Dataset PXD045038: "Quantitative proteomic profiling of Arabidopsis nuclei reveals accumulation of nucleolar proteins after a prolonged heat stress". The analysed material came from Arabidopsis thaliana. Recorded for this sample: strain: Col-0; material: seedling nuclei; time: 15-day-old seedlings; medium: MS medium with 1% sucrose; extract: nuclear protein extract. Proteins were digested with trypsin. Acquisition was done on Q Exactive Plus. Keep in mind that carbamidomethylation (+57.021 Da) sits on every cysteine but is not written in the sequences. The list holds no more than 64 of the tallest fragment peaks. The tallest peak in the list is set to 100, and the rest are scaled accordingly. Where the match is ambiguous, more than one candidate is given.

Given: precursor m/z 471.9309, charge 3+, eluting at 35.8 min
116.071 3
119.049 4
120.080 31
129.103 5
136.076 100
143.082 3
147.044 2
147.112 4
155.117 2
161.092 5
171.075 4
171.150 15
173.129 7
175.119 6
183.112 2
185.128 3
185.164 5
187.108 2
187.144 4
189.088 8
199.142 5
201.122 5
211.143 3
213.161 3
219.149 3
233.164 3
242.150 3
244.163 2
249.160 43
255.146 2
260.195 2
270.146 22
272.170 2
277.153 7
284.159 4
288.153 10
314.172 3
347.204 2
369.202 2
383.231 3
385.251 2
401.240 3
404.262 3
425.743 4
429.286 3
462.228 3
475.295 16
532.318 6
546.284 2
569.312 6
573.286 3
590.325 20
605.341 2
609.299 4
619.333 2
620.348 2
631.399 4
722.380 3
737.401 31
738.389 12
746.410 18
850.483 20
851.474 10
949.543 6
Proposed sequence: YLSTVLFDATRK, 99%
Mods: none | Calculated mass: 1412.7664 Da | Error: +3.2 ppm | Matched intensity: 71% | Bonds covered: 8 of 11 | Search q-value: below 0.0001 | Observed mass: 1412.771 Da
Assigned peaks:
136.076,imm. Y
249.160,a(2)
120.080,imm. F
737.401,y(6)
270.146,STV-H2O internal
590.325,y(5)
850.483,y(7)
475.295,y(4)
288.153,STV internal
189.088,ST internal
173.129,LS-CO internal
277.153,b(2)
949.543,y(8)
569.312,y(10)++
201.122,LS internal
161.092,ST-CO internal
129.103,y(1)-H2O
185.164,VL-CO internal
171.075,ST-H2O internal
425.743,y(7)++
147.112,y(1)
404.262,y(3)
401.240,LSTV internal
213.161,VL internal
369.202,y(6)++
546.284,b(5)-H2O
183.112,LS-H2O internal